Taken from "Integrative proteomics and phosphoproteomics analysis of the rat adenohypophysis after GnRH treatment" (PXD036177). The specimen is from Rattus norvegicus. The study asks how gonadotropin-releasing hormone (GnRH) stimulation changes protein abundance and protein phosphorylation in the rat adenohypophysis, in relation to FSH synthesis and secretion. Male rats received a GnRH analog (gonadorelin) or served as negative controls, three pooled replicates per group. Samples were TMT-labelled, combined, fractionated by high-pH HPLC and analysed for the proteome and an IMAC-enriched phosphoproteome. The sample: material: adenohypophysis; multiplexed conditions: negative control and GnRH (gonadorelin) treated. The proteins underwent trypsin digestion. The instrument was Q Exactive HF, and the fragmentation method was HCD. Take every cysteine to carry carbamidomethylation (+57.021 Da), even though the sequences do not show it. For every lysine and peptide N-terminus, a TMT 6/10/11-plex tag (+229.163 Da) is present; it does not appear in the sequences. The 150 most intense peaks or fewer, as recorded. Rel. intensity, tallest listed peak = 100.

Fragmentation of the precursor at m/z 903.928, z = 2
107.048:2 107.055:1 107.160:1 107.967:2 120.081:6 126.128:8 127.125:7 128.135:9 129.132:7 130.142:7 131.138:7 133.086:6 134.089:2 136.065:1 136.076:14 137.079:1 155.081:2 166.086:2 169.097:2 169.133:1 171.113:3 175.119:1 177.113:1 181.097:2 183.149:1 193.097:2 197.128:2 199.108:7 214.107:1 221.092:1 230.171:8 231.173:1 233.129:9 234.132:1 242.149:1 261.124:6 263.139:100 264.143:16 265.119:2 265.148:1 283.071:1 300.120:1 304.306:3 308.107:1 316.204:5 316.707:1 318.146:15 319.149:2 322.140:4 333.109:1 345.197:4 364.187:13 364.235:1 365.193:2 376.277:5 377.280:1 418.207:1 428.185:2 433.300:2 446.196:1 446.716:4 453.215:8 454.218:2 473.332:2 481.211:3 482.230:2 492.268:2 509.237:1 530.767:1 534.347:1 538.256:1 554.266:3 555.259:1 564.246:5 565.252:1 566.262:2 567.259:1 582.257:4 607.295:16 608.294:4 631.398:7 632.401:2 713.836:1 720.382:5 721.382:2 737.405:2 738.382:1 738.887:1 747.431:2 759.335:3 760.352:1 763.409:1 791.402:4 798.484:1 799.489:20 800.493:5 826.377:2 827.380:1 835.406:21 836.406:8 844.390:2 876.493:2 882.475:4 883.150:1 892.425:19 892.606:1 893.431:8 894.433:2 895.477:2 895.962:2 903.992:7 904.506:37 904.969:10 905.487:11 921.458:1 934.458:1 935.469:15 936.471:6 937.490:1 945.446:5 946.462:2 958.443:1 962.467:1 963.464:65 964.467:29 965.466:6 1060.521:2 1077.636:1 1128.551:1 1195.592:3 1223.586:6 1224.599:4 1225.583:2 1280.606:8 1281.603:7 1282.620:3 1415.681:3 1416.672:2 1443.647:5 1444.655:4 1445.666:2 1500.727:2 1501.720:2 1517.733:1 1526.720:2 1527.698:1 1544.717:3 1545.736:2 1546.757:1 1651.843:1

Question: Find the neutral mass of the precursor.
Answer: The value is 1805.841 Da, the product of (m/z − 1.00728) and 2.

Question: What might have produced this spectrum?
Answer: {"DFDLDGAPYGYTPF": 0.99}

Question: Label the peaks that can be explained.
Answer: 120.081 [immonium F] | 126.128 [tag reporter] | 127.125 [tag reporter] | 128.135 [tag reporter] | 129.132 [tag reporter] | 130.142 [tag reporter] | 131.138 [tag reporter] | 136.076 [immonium Y] | 137.079 [immonium Y isotope] | 166.086 [y1] | 169.097 [internal AP] | 171.113 [internal TP-CO] | 181.097 [internal TP-H2O] | 193.097 [internal YG-CO] | 199.108 [internal TP] | 221.092 [internal YG] | 230.171 [whole tag] | 231.173 [whole tag isotope] | 233.129 [internal PY-CO] | 234.132 [internal PY-CO isotope] | 261.124 [internal PY] | 263.139 [y2] | 264.143 [y2 isotope] | 265.119 [internal YT] | 265.148 [y2 2nd isotope] | 318.146 [internal PYG] | 319.149 [internal PYG isotope] | 322.140 [internal GYT] | 345.197 [b1] | 364.187 [y3] | 365.193 [y3 isotope] | 481.211 [internal PYGY] | 492.268 [b2] | 509.237 [y4-H2O] | 566.262 [y5-H2O] | 582.257 [internal PYGYT] | 607.295 [b3] | 608.294 [b3 isotope] | 720.382 [b4] | 721.382 [b4 isotope] | 826.377 [y7-H2O] | 827.380 [y7-H2O isotope] | 835.406 [b5] | 836.406 [b5 isotope] | 844.390 [y7] | 892.425 [b6] | 893.431 [b6 isotope] | 894.433 [b6 2nd isotope] | 935.469 [a7] | 936.471 [a7 isotope] | 945.446 [b7-H2O] | 963.464 [b7] | 964.467 [b7 isotope] | 965.466 [b7 2nd isotope] | 1060.521 [b8] | 1195.592 [a9] | 1223.586 [b9] | 1224.599 [b9 isotope] | 1280.606 [b10] | 1281.603 [b10 isotope] | 1415.681 [a11] | 1443.647 [b11] | 1444.655 [b11 isotope] | 1445.666 [b11 2nd isotope] | 1526.720 [b12-H2O] | 1544.717 [b12]